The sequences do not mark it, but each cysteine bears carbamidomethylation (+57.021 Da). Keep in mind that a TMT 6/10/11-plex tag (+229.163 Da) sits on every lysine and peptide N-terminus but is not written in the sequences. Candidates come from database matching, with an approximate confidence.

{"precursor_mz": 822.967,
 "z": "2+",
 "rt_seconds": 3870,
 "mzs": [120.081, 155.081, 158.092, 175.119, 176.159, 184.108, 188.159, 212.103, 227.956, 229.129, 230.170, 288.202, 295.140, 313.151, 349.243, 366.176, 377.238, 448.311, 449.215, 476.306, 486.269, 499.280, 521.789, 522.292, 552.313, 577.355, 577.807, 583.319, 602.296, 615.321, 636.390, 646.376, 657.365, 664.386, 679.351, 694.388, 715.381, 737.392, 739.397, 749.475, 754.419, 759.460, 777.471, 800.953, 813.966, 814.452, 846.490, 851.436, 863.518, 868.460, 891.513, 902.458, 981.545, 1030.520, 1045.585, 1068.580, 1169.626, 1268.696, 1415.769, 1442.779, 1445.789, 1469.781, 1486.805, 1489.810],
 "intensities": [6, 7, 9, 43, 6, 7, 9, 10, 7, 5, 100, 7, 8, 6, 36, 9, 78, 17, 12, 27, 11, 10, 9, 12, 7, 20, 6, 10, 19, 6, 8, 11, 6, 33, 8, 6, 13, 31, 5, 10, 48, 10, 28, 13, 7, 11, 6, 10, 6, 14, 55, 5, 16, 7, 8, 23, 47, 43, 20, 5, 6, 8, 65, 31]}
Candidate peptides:
1. FVTSLNPGPNTIR | 99%
Modifications: only the fixed ones | Chemical formula: C71[13C]4H122N19[15N]O21 | Intensity explained: 73% | Bonds covered: 10 of 12 | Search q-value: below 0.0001 | Protein: Phenoloxidase 2 (PPO2, Q9V521) | Species: Drosophila melanogaster | Precursor neutral mass: 1643.919 Da | Order taken from the database: P9-T11
Fragment matches:
120.081,F immonium
155.081,internal PG
158.092,y1-17
175.119,y1
184.108,internal NP-28
212.103,internal NP
230.170,intact tag
288.202,y2
295.140,internal PNT-18
313.151,internal PNT
349.243,a1
366.176,internal NPGP
377.238,b1
448.311,a2
476.306,b2
486.269,y4-17
577.355,b3
583.319,y5-17
636.390,a4
646.376,b4-18
657.365,y6
664.386,b4
737.392,y7-17
749.475,a5
754.419,y7
759.460,b5-18
777.471,b5
813.966,parent-18^2
814.452,parent-17^2
851.436,y8-17
863.518,a6
868.460,y8
891.513,b6
981.545,y9
1045.585,b8
1068.580,y10
1169.626,y11
1268.696,y12

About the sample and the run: Source organism: Drosophila melanogaster. Recorded for this sample: material: embryos; time: 18-24 h after egg laying; extract: anti-HA immunoprecipitation; mixed conditions: BRWD3-HA IP and Oregon-R control IP, 3 replicates each. The protein sample was treated with trypsin for digestion. Tandem mass spectra were obtained on Orbitrap Fusion by means of HCD fragmentation.